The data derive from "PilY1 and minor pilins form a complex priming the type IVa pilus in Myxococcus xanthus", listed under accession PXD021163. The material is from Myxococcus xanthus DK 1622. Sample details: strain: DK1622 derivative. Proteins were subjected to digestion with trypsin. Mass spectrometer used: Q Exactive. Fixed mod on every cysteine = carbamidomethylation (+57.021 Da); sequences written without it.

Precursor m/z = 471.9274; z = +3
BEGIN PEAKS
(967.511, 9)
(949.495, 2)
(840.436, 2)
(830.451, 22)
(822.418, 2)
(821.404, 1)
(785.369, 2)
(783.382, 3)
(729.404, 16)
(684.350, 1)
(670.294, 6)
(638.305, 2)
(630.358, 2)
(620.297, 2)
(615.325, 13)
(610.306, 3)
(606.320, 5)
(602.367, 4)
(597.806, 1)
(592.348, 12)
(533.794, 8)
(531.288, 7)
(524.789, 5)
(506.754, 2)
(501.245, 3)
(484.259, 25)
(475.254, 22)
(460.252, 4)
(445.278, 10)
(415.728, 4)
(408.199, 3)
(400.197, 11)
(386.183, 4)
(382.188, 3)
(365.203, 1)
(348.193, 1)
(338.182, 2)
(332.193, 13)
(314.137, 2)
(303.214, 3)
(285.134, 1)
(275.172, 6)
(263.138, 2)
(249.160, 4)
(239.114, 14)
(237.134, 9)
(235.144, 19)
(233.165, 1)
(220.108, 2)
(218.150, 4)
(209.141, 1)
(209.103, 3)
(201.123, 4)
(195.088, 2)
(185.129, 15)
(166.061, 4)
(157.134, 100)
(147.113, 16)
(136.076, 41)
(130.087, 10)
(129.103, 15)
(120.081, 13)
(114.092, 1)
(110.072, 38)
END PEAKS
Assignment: AIYVHTHFLGGAK (secure, 99%)
Mods: none
Calculated mass: 1412.7565 Da
Mass error: +2.8 ppm
Intensity explained: 87%
Bond coverage: 11 of 12
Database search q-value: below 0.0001
Protein: Small ribosomal subunit protein bS6 (rpsF, Q1D291)
Residues: 67-79
Protein's organism: Myxococcus xanthus
Neutral mass: 1412.760 Da
Order not fixed by the main ion series: A1-I2
Assigned peaks:
mz,ion
157.134,a2
136.076,imm Y
110.072,imm H
484.259,y9²⁺
475.254,y9-H2O²⁺
830.451,y8
235.144,internal-YV-CO
729.404,y7
147.113,y1
129.103,y1-H2O
185.129,b2
239.114,internal-HT
120.081,imm F
332.193,y4
615.325,y11²⁺
592.348,y6
400.197,internal-YVH
445.278,y5
130.087,y1-NH3
967.511,y9
237.134,internal-VH
533.794,y10²⁺
275.172,y3
606.320,y11-H2O²⁺
524.789,y10-H2O²⁺
218.150,y2
415.728,y8²⁺
201.123,y2-NH3
386.183,internal-THF
501.245,internal-YVHT
822.418,b7
949.495,y9-H2O
338.182,internal-VHT
263.138,internal-YV
209.141,internal-VH-CO
348.193,b3
365.203,y7²⁺
285.134,internal-HF
Looks chimeric with: HAAQFDLVAGQAGK, 3+, precursor 471.58. Ions: b2 209.103, b4 408.199, y5 460.252, y6 531.288, y7 630.358, b6 670.294, b7 783.382